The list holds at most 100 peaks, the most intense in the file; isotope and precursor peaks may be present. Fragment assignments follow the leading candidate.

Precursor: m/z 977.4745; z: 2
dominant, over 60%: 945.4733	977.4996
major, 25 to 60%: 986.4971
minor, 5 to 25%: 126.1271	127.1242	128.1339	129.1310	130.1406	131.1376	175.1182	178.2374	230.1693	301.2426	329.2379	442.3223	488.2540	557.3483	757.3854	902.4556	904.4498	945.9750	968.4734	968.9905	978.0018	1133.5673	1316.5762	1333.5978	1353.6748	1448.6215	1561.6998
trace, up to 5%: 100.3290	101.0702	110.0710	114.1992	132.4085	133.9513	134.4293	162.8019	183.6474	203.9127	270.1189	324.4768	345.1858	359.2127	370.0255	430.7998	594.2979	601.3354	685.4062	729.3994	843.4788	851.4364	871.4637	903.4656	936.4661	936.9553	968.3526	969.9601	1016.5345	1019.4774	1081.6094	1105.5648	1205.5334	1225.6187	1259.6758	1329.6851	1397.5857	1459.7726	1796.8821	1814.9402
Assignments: 101.07 [immonium Q], 126.13 [reporter], 127.12 [reporter], 128.13 [reporter], 129.13 [reporter], 130.14 [reporter], 131.14 [reporter], 175.12 [y1], 230.17 [tag ion], 301.24 [a1], 329.24 [b1], 345.19 [y3-CH4SO], 442.32 [b2], 557.35 [b3], 685.41 [b4], 757.39 [y7-CH4SO], 843.48 [a6], 871.46 [b6], 904.45 [y8-CH4SO], 945.47 [parent-CH4SO++], 945.98 [parent-CH4SO++ isotope], 968.47 [parent-H2O++], 986.50 [b7], 1019.48 [y9-CH4SO], 1105.56 [a8], 1133.57 [b8], 1205.53 [y11-CH4SO], 1329.69 [b10], 1333.60 [y12-CH4SO], 1397.59 [y12], 1448.62 [y13-CH4SO], 1561.70 [y14-CH4SO]
First choice: (tmt)-VLDQGEDFPVSEM(ox)SR
P(correct): 0.99
Mods: a TMT 6/10/11-plex tag on the N-terminus and oxidation on M13
Elemental formula: C80[13C]4H133N20[15N]O30S
Matched intensity: 66%
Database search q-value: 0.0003
Protein: Endoplasmic reticulum resident protein 29 (ERP29, A0ABI8AEB0)
Residues: 209-223
Measured neutral mass: 1952.934 Da

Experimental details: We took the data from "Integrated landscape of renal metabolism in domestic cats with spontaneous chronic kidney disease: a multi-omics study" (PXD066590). Origin (species): Felis catus. Conditions of this sample: material: kidney cortex. The peptides come from proteins digested with trypsin. Spectrometer: Orbitrap Fusion Lumos.